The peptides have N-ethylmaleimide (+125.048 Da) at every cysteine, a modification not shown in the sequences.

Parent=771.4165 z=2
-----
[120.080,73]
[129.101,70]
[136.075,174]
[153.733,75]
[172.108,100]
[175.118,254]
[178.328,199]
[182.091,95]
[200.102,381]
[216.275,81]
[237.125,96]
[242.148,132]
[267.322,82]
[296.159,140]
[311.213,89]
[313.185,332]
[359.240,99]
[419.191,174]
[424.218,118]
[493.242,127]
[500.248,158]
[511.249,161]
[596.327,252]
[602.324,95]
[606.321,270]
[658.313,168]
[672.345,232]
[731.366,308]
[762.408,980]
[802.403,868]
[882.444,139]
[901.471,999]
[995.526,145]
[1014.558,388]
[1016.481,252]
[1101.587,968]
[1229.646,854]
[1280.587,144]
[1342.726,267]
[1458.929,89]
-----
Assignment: QAIQSLVAENEALR, 99%
Modified residues: none | Calculated monoisotopic mass: 1540.8209 Da | Mass error: -1.6 ppm | Bonds covered: 10 of 13 | Source protein: BY PROTMAP: gi|472582608|gb|EMS20286.1| bZIP transcription factor (AP-1) [Rhodosporidium toruloides NP11] gi|647399072|emb|CDR43478.1| RHTO0S08e02278g1_1 [Rhodosporidium toruloides] (FGENESH: predicted gene_5.348, A0A0K3CEF0) | Location: 102-115 | Organism: Rhodotorula toruloides | Neutral mass: 1540.818 Da | Stretches of unproven order: Q1-A2, N10-E11, A12-L13
Marked peaks:
y8 901.471
precursor-H2O^2 762.408
y10 1101.587
y7 802.403
y11 1229.646
y9 1014.558
b2 200.102
b3 313.185
y6 731.366
y11-H2O^2 606.321
y12 1342.726
y1 175.118
b5-NH3 511.249
b3-NH3 296.159
int. IQ 242.148
b4-NH3 424.218
a2 172.108
y3 359.240
b2-H2O 182.091
y5 602.324

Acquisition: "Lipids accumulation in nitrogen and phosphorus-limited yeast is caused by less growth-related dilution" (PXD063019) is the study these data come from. Species in the dataset: Yarrowia lipolytica and Rhodotorula toruloides. Conditions of this sample: strain: IFO0880; material: cells; method: label-free data-dependent acquisition, Orbitrap Fusion Lumos. Protein cleavage by trypsin. The peptide ions were fragmented by HCD.